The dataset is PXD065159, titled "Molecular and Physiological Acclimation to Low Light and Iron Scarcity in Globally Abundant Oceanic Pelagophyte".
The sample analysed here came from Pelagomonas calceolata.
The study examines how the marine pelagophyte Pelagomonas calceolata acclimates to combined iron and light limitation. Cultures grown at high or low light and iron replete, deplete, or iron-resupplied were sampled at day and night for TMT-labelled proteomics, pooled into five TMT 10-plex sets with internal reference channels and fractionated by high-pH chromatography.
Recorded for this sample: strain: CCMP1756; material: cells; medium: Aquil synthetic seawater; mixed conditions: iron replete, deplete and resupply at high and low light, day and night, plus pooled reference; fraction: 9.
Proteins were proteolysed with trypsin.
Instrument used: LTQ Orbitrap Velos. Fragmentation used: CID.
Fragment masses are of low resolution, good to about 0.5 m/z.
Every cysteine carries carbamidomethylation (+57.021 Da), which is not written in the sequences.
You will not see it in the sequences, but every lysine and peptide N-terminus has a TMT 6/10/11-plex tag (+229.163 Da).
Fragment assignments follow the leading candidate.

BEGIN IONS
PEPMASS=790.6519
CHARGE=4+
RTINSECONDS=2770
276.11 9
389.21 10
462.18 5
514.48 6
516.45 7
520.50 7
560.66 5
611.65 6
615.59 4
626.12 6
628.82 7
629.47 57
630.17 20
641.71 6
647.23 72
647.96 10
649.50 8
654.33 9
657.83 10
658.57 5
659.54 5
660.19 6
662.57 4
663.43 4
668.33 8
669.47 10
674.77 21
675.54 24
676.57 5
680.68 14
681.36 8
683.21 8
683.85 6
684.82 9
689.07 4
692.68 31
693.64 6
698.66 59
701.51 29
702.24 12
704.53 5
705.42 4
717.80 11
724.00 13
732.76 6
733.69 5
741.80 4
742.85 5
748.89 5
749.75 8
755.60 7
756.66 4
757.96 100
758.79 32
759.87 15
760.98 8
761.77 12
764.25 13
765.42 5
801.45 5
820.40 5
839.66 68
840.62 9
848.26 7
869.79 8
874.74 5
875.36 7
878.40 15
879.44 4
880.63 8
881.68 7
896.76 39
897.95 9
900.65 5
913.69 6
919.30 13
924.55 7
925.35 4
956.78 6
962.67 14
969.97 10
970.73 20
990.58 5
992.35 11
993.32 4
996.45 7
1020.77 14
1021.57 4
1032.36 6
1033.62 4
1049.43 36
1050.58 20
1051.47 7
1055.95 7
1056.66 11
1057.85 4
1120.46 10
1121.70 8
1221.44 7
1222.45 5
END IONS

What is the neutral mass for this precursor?
It comes to 3158.578 Da, via (m/z − 1.00728) × 4.

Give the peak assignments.
y2 +TR (276.11), y3 +I (389.21), y6 +DEM (764.25), y7 +N (878.40), y8 +N (992.35), y9 +G (1049.43), y10 +A (1120.46), y11 +T (1221.44), y12++ +M(+15.99) (684.82), y13++ +N (741.80), b7 (801.45), b9++ +VK (629.47), b10++ +G (657.83), b11++ +S (701.51), b13++ +YL (839.66), b14++ +N (896.76), b15++ +M(+15.99) (969.97), b16++ +T (1020.77), b6-H2O (654.33), y6 isotope (765.42), y7 isotope (879.44), y8 isotope (993.32), y9 isotope (1050.58), y11 isotope (1222.45)

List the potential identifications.
AAAATGEVKGSYLNM(+15.99)TAGNNDEMITR
Estimated probability: 99%
Could also be: -